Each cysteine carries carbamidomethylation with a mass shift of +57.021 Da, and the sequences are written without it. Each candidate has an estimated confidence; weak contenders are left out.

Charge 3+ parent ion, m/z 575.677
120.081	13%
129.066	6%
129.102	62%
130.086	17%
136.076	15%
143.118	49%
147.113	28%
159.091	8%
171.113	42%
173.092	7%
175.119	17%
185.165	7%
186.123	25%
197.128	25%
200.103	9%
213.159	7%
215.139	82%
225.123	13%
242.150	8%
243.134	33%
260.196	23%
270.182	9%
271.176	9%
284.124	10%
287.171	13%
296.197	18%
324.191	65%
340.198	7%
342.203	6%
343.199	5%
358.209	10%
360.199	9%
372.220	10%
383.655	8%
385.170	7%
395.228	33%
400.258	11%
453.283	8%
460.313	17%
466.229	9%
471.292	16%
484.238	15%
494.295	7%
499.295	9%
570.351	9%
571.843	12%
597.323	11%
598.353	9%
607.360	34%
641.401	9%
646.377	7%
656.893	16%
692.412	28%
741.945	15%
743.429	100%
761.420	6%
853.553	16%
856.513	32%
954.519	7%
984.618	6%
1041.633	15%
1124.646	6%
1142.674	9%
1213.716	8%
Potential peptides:
1. ELVAVATGKLPADTVIK (very strong)
Modifications: none; Chemical formula: C78H137N19O24; Calculated monoisotopic mass: 1724.0084 Da; Share of listed intensity explained: 80%; Cleavages seen: 13 of 16; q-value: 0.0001; Precursor neutral mass: 1724.009 Da
Interpreted peaks: y1-H2O (129.102) | y1-NH3 (130.086) | int. VA-CO (143.118) | y1 (147.113) | int. VA (171.113) | int. AT (173.092) | int. LV-CO (185.165) | int. GK (186.123) | int. LV (213.159) | a2 (215.139) | b2-H2O (225.123) | int. AVA (242.150) | b2 (243.134) | y2 (260.196) | int. VAV (270.182) | int. PAD (284.124) | int. TGK (287.171) | b3-H2O (324.191) | b3 (342.203) | int. AVAT (343.199) | int. ATGK (358.209) | y7 2+ (372.220) | int. PADT (385.170) | b4-H2O (395.228) | int. TGKL (400.258) | y4 (460.313) | int. PADTV (484.238) | b5-H2O (494.295) | y11 2+ (571.843) | int. PADTVI (597.323) | y12-H2O 2+ (598.353) | y12 2+ (607.360) | y6 (646.377) | y13 2+ (656.893) | y14 2+ (692.412) | y15 2+ (741.945) | y7 (743.429) | y8 (856.513) | y9 (984.618) | y10 (1041.633) | y11 (1142.674) | y12 (1213.716)

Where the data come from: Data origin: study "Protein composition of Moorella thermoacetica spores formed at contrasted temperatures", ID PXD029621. The sample was prepared from Moorella thermoacetica ATCC 39073. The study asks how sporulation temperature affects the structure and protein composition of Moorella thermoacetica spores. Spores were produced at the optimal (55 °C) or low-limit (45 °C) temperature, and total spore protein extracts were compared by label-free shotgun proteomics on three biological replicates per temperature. Recorded for this sample: strain: ATCC 39073; material: spores; treatment: sporulation at 55 °C; medium: meat liver agar; extract: total spore protein extract. The digest was prepared with trypsin. Spectra were acquired by HCD fragmentation; the instrument was Exactive Plus.